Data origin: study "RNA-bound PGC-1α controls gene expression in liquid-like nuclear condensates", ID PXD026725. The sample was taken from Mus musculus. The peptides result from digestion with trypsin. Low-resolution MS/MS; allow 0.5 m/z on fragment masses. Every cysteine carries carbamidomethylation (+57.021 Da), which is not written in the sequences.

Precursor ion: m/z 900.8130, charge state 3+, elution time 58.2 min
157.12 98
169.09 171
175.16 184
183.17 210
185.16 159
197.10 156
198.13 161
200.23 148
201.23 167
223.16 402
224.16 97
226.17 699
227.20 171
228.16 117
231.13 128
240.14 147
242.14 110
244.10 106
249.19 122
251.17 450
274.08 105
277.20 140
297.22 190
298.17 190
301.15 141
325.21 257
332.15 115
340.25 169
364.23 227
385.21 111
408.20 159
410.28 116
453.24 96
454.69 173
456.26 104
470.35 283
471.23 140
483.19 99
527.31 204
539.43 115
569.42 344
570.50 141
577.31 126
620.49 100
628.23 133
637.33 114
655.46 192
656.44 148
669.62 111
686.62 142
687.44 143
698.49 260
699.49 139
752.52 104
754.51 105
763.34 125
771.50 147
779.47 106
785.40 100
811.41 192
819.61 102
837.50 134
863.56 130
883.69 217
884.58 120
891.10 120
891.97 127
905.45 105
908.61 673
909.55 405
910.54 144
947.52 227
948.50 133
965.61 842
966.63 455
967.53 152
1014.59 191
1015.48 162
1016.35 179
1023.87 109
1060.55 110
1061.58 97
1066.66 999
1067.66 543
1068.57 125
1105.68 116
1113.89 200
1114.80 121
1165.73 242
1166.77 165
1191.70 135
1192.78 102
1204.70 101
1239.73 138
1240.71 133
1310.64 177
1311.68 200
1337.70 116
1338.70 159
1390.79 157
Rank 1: SYIYEKPQTEAPQVTGPIEVPVVR (0.99)
Elemental formula: C123H194N30O38; Calculated monoisotopic mass: 2699.4170 Da; Mass error: +0.1 ppm; Share of listed intensity explained: 40%; Protein: Cysteine-rich protein 2 (Crip2, Q9DCT8); Protein positions: 74-97; Organism: Mus musculus; Neutral mass: 2699.417 Da; Termini: one end was not made by the enzyme; Order taken from the database: S1-Y2, E5-E10, P12-Q13, P17-I18, P21-V22
Assigned peaks:
| m/z | ion |
|---|---|
| 1066.66 | y10 |
| 965.61 | y9 |
| 908.61 | y8 |
| 1067.66 | y10 13C |
| 966.63 | y9 13C |
| 251.17 | b2 |
| 909.55 | y8 13C |
| 223.16 | a2 |
| 569.42 | y5 |
| 470.35 | y4 |
| 698.49 | y6 |
| 1165.73 | y11 |
| 364.23 | b3 |
| 527.31 | b4 |
| 175.16 | y1 |
| 1310.64 | b11 |
| 1166.77 | y11 13C |
| 1390.79 | y13 |
| 570.50 | y5 13C |
| 699.49 | y6 13C |
| 274.08 | y2 |
| 620.49 | b10^2 |
| 157.12 | y1-H2O |